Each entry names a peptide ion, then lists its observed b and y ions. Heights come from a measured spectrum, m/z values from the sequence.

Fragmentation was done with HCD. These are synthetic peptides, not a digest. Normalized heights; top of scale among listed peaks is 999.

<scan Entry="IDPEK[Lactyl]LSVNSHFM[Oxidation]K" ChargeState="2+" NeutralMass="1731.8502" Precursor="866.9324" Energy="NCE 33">
<mass>965.451 752.877 1078.535 655.330 779.350 1278.651 441.217 294.148 428.227 147.113 578.276 229.118 639.829 878.419 665.308 810.390 1504.746 1068.557 768.414 1407.694</mass>
<I>999 879 726 367 359 334 247 247 180 179 175 166 163 159 112 106 105 101 86 76</I>
<label>"y8" "y12 2+" "y9" "b5" "y6" "y10" "y3" "y2" "b7 2+" "y1" "y4" "b2" "y10 2+" "y7" "y5" "y13 2+" "y12" "b9" "b6" "y11"</label>
</scan>

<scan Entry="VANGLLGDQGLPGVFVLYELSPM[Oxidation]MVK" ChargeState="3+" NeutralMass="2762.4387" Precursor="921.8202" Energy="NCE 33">
<mass>147.113 708.342 1113.532 621.310 285.156 1226.616 950.469 1291.700 821.426 171.113 1472.753</mass>
<I>999 720 634 528 391 318 308 289 278 256 229</I>
<label>"y1" "y6" "y9" "y5" "b3" "y10" "y8" "b14" "y7" "b2" "y12"</label>
</scan>

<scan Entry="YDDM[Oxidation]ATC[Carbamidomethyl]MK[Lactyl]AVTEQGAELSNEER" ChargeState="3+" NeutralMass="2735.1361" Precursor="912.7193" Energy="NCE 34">
<mass>1004.464 634.279 747.363 1362.613 876.406 1132.523 175.119 947.443 1261.566 304.162 547.247 1461.682 394.124 1532.719 612.197 541.160 873.275 713.245 433.204</mass>
<I>999 578 545 486 474 415 372 312 301 214 199 110 92 84 78 76 63 63 54</I>
<label>"y9" "y5" "y6" "y12" "y7" "y10" "y1" "y8" "y11" "y2" "y4" "y13" "b3" "y14" "b5" "b4" "b7" "b6" "y3"</label>
</scan>

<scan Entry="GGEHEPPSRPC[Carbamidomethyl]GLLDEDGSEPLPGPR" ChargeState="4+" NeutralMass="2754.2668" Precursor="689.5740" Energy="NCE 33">
<mass>636.383 426.246 510.194 687.815 744.357 801.870 175.119 381.152 866.391 952.416 213.627 776.386 923.905 765.425 631.273 539.330 272.172 995.932 329.193 244.093 318.695 852.457 1060.453 607.247 664.290</mass>
<I>999 661 446 196 194 192 165 150 138 131 120 117 115 100 99 73 64 63 54 50 49 48 40 35 32</I>
<label>"y6" "y4" "b5" "b13 2+" "b14 2+" "b15 2+" "y1" "b4" "b16 2+" "b18 2+" "y4 2+" "y15 2+" "b17 2+" "y7" "b12 2+" "y5" "y2" "b19 2+" "y3" "b3" "y6 2+" "y8" "b20 2+" "b6" "b19 3+"</label>
</scan>

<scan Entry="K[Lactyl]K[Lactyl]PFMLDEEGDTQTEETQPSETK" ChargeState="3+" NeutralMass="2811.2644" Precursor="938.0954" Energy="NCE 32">
<mass>561.288 401.239 248.160 889.485 1149.527 790.394 645.361 1048.479 919.437 776.401 1133.555 464.235 689.346 147.113 1277.586 1004.512 377.203 768.350 1434.646 1262.597 445.246 1378.633 639.296 1493.660 201.123 502.760 1550.682 1535.693 1062.470 388.704 1663.752 189.105 281.148 1893.842 1319.619 498.292 1923.794 1764.800 1679.724</mass>
<I>999 451 185 170 158 151 150 148 146 110 101 90 90 83 82 77 68 58 51 37 35 21 19 18 17 13 12 11 10 10 9 9 8 5 4 2 2 2 2</I>
<label>"y5" "b2" "y2" "b6" "y10" "y7" "b4" "y9" "y8" "b5" "b8" "y4" "y6" "y1" "y11" "b7" "y3" "b12 2+" "b11" "b9" "b6 2+" "y12" "y11 2+" "y13" "b2 2+" "b7 2+" "y14" "b12" "b17 2+" "b5 2+" "b13" "y3 2+" "y5 2+" "b15" "b10" "b3" "y17" "b14" "y15"</label>
</scan>

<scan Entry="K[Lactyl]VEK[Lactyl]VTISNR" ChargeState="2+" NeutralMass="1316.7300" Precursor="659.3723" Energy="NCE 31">
<mass>1018.553 590.326 689.394 300.192 376.194 429.234 889.510 489.278 629.350 1117.621 175.119 289.162 728.419 829.467 572.316 509.780 445.259 559.314 942.551 1143.626 295.666</mass>
<I>999 621 455 415 359 345 322 159 159 136 123 62 47 17 14 13 11 9 8 2 1</I>
<label>"y8" "y5" "y6" "b2" "y3" "b3" "y7" "y4" "b4" "y9" "y1" "y2" "b5" "b6" "b9 2+" "y8 2+" "y7 2+" "y9 2+" "b7" "b9" "y5 2+"</label>
</scan>

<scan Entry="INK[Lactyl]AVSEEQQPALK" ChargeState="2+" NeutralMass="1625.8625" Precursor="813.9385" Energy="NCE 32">
<mass>428.287 1128.589 1199.627 499.287 147.113 1029.521 228.134 813.446 684.404 598.356 942.489 260.197 1399.743 556.345 685.388 700.375 1071.532 943.473 331.234 515.264</mass>
<I>999 225 205 197 171 154 88 72 61 52 52 47 44 28 27 20 17 9 8 6</I>
<label>"y4" "y10" "y11" "b4" "y1" "y9" "b2" "y7" "y6" "b5" "y8" "y2" "y12" "y5" "b6" "y12 2+" "b9" "b8" "y3" "y9 2+"</label>
</scan>

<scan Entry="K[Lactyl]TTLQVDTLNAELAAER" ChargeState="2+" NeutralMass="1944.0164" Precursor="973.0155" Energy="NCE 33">
<mass>1202.601 1301.670 403.219 1087.574 1429.728 302.171 873.442 175.119 1542.812 986.527 559.320 1643.860 759.400 446.236 375.199 688.362 644.361 516.303 304.162 743.430 1744.908</mass>
<I>999 793 597 545 532 454 344 225 208 192 182 176 156 150 132 124 102 80 63 48 27</I>
<label>"y11" "y12" "b3" "y10" "y13" "b2" "y8" "y1" "y14" "y9" "y5" "y15" "y7" "y4" "y3" "y6" "b5" "b4" "y2" "b6" "y16"</label>
</scan>

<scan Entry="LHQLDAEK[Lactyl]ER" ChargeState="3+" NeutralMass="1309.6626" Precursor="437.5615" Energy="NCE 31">
<mass>504.278 304.162 304.164 379.209 251.150 633.320 607.320 175.119 704.357 678.357 492.293 252.642 807.400 352.682 819.384 339.682 568.783 246.650 1007.516 404.203 599.297 932.468</mass>
<I>999 616 616 448 400 400 291 290 243 185 164 104 67 42 33 18 6 5 3 3 3 1</I>
<label>"y3" "y2" "b5 2+" "b3" "b2" "y4" "b5" "y1" "y5" "b6" "b4" "y3 2+" "b7" "y5 2+" "y6" "b6 2+" "b9 2+" "b4 2+" "b8" "b7 2+" "y9 2+" "y7"</label>
</scan>

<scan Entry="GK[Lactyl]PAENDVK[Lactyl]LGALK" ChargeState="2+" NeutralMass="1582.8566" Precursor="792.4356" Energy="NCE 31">
<mass>663.867 258.145 1326.726 1229.674 147.113 388.255 501.340 701.456 260.197 1158.636 1029.594 800.524 615.340 627.322 915.551 355.198 555.277 331.234 883.416</mass>
<I>999 596 353 298 275 239 239 209 199 163 124 119 108 108 103 61 57 43 37</I>
<label>"y12 2+" "b2" "y12" "y11" "y1" "y4" "y5" "y6" "y2" "y10" "y9" "y7" "y11 2+" "b11 2+" "y8" "b3" "b5" "y3" "b8"</label>
</scan>

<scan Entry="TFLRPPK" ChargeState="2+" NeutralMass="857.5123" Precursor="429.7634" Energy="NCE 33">
<mass>610.404 341.218 757.472 497.319 249.123 379.240 518.309 244.166 308.184 259.658 147.113 615.361 356.711 305.705</mass>
<I>999 233 224 207 130 126 86 81 60 32 25 20 14 13</I>
<label>"y5" "y3" "y6" "y4" "b2" "y6 2+" "b4" "y2" "b5 2+" "b4 2+" "y1" "b5" "b6 2+" "y5 2+"</label>
</scan>

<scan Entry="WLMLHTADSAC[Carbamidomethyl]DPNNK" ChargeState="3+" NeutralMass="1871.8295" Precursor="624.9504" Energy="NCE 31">
<mass>472.251 147.113 747.309 1192.490 261.156 665.278 587.278 1020.405 843.882 905.378 782.402 1091.442 131.081 484.737 546.225 188.103 818.346 374.158 721.820 1126.535 643.786 236.629 968.466 1055.498 1442.633</mass>
<I>999 634 246 172 163 159 154 149 135 126 122 110 92 86 63 56 51 43 42 36 23 22 12 9 6</I>
<label>"y4" "y1" "y6" "y11" "y2" "y12 2+" "y5" "y9" "y15 2+" "y8" "b6" "y10" "y2 2+" "b8 2+" "y10 2+" "y3 2+" "y7" "y6 2+" "y13 2+" "b10" "b11 2+" "y4 2+" "b8" "b9" "y13"</label>
</scan>

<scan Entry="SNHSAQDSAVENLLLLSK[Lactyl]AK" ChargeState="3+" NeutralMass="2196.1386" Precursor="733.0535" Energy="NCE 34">
<mass>731.466 844.550 505.298 618.382 898.365 997.433 677.305 418.266 1240.519 1126.476 740.296 218.150 1071.677 449.686 620.763 563.742 499.220 625.269 827.328 1200.720 957.634 147.113 339.141 1353.603 497.210 426.173 414.168 1466.687 890.447 733.847 1299.788 370.652 202.082</mass>
<I>999 776 754 751 564 327 317 293 240 203 172 167 167 161 158 139 130 129 124 123 112 89 82 76 75 72 50 28 26 23 23 21 15</I>
<label>"y6" "y7" "y4" "y5" "b9" "b10" "b13 2+" "y3" "b12" "b11" "b7" "y2" "y9" "b9 2+" "b12 2+" "b11 2+" "b10 2+" "b6" "b8" "y10" "y8" "y1" "b3" "b13" "b5" "b4" "b8 2+" "b14" "b17 2+" "b14 2+" "y11" "b7 2+" "b2"</label>
</scan>

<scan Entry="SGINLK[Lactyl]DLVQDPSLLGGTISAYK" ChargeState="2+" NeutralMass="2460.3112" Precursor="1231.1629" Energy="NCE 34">
<mass>1206.673 468.245 796.420 485.272 372.188 909.504 1449.758 1321.700 1548.827 310.176 147.113 685.388 800.415 739.398 581.329 1776.938 258.145 1022.588 913.499 1012.567 682.377 381.213 1661.911</mass>
<I>999 455 433 294 214 212 205 198 176 152 145 130 120 120 120 117 116 104 94 90 71 67 64</I>
<label>"y12" "y4" "y8" "b5" "b4" "y9" "y14" "y13" "y15" "y2" "y1" "b6" "b7" "y7" "y5" "y17" "b3" "y10" "b8" "b9" "y6" "y3" "y16"</label>
</scan>